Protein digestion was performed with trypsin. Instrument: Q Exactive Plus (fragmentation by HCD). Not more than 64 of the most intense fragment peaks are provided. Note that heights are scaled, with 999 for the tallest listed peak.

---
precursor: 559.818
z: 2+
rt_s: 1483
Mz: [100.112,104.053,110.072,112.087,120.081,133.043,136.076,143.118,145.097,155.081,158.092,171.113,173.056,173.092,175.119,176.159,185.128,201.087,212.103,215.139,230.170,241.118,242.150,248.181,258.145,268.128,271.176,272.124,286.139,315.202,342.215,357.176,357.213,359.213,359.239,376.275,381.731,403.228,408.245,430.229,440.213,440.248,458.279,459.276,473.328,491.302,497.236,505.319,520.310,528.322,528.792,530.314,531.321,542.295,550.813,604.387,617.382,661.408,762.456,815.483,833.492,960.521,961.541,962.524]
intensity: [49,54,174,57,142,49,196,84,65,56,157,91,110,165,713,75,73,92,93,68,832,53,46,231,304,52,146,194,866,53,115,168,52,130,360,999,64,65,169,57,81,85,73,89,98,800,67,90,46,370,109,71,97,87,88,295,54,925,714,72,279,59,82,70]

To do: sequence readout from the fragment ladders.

Taking the precursor at m/z 559.818 with its charge of 2+, we get a neutral mass of 1117.621 Da.

From the C-terminus, the y series, with water plus one proton (19.018) as its origin:
y1 376.275: +357.257 = K(+229.16)
y2 491.302: +115.027 = D
y3 604.387: +113.085 = L/I
y4 661.408: +57.021 = G
y5 762.456: +101.048 = T
y6 833.492: +71.036 = A
Spacing between the final y ion and MH+: 285.14 = perhaps E + R, or V + W (order unknown)

b ions: N-terminus first, starting mass one proton (1.007):
b2 173.056: +172.049 = perhaps D + G (order unknown)
b3 286.139: +113.083 = L/I
b4 357.176: +71.037 = A

Together the steps give [172.049 Da]LATGLDK[TMT6plex], with each open stretch written as its mass. Leu and Ile weigh the same, so both are written L.

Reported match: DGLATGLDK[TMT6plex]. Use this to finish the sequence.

172.049 Da is DG, whose residues add up to 172.048.
Its calculated mass is 1117.618 Da, and the precursor gives 1117.621.

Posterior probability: 0.99
Ions assigned:
m/z 376.275: y1
m/z 491.302: y2
m/z 604.387: y3
m/z 661.408: y4
m/z 762.456: y5
m/z 381.731: y5++
m/z 833.492: y6
m/z 173.056: b2
m/z 286.139: b3
m/z 357.176: b4
m/z 815.483: y6-H2O
m/z 408.245: y6-H2O++
m/z 268.128: b3-H2O
m/z 440.213: b5-H2O
m/z 497.236: b6-H2O
m/z 258.145: a3
m/z 550.813: parent-H2O++
m/z 143.118: internal GL-CO
m/z 145.097: internal AT-CO
m/z 155.081: internal AT-H2O
m/z 171.113: internal GL
m/z 173.092: internal AT
m/z 185.128: internal LA
m/z 242.150: internal GLA
m/z 230.170: whole tag